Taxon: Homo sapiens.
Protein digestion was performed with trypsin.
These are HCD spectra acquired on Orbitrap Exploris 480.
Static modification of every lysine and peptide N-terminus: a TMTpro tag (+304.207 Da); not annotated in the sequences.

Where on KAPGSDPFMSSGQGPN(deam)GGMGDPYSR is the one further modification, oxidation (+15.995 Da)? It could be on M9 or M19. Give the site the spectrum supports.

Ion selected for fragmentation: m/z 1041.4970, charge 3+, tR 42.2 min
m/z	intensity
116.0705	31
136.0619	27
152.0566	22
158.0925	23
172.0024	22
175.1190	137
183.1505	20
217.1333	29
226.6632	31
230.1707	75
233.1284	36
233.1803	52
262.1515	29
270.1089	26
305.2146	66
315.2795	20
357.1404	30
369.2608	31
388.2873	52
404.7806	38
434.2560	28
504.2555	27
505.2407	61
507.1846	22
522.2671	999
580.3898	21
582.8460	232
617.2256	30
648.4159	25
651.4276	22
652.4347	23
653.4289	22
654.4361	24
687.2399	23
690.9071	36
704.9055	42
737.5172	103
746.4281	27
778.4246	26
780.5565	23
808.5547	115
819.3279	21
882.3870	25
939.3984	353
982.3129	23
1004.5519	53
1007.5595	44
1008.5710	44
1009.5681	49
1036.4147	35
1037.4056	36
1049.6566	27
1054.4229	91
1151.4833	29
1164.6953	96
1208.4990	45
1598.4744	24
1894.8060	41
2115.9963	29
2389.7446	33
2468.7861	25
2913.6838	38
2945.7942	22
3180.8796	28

The modified site is M9, giving KAPGSDPFM(ox)SSGQGPN(deam)GGMGDPYSR. The evidence from y9 at 939.3984, y10 at 1054.4229 and y12 at 1208.4990 fits M9 and not M19.

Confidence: near certain, 99%
Assigned peaks: 158.0925 (y1-NH3); 175.1190 (y1); 262.1515 (y2); 270.1089 (int. GPN(deam)); 305.2146 (cleaved tag); 357.1404 (int. PGSD); 369.2608 (b1 2+); 404.7806 (b2 2+); 504.2555 (y4-H2O); 505.2407 (y4-NH3); 522.2671 (y4); 582.8460 (b6 2+); 704.9055 (b8 2+); 737.5172 (b1); 778.4246 (b9 2+); 780.5565 (a2); 808.5547 (b2); 882.3870 (y8); 939.3984 (y9); 1036.4147 (y10-H2O); 1037.4056 (y20 2+); 1049.6566 (b5); 1054.4229 (y10); 1151.4833 (y11); 1164.6953 (b6); 1208.4990 (y12); 1894.8060 (y19-CH4SO)